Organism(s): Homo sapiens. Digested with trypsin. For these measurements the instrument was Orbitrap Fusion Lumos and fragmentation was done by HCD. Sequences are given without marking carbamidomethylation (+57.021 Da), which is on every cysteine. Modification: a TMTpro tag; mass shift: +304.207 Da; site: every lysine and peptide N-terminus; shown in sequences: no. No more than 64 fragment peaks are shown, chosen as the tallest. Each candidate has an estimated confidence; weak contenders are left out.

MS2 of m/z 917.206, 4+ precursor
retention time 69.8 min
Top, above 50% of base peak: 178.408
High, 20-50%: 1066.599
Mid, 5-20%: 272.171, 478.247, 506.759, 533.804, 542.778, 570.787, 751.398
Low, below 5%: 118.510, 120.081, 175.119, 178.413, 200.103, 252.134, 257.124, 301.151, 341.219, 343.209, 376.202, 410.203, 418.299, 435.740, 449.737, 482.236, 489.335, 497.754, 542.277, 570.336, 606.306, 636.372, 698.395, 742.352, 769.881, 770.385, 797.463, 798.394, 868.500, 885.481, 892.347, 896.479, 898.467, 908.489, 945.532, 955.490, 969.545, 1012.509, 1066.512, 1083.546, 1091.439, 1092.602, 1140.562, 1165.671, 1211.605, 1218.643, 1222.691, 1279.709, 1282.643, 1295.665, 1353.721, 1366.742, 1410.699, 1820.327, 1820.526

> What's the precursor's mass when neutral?
3664.795 Da, i.e. (m/z − 1.00728) × 4.

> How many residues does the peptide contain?
34 residues.

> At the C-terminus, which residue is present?
Arginine, R.

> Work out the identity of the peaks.
ion	m/z
y10	1066.60
b4	751.40
y10^2	533.80
y2	272.17
b11	1282.64
y8	868.50
b8	1083.55
b1	418.30
b7	1012.51
y3	343.21
y6	698.40
y13	1279.71
b10	1211.61
b5	898.47
imm. F	120.08
y14	1366.74
b3	636.37
b2	489.34
y9	969.55
internal AGA	200.10
b9	1140.56
b6	955.49
b12	1410.70
y11	1165.67
y7	797.46
y5	570.34
y12	1222.69
internal GAGA	257.12
b11-CH4SO	1218.64
internal SGGV	301.15
y1	175.12

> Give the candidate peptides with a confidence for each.
LAM(ox)DFGGAGAAQQGLTDSCQSGGVPTAVQNLAPR
Probability correct: 99%
Other candidates: none

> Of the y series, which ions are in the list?
y1, y2, y3, y5, y6, y7, y8, y9, y10, y11, y12, y13 and y14.

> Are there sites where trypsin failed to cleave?
None.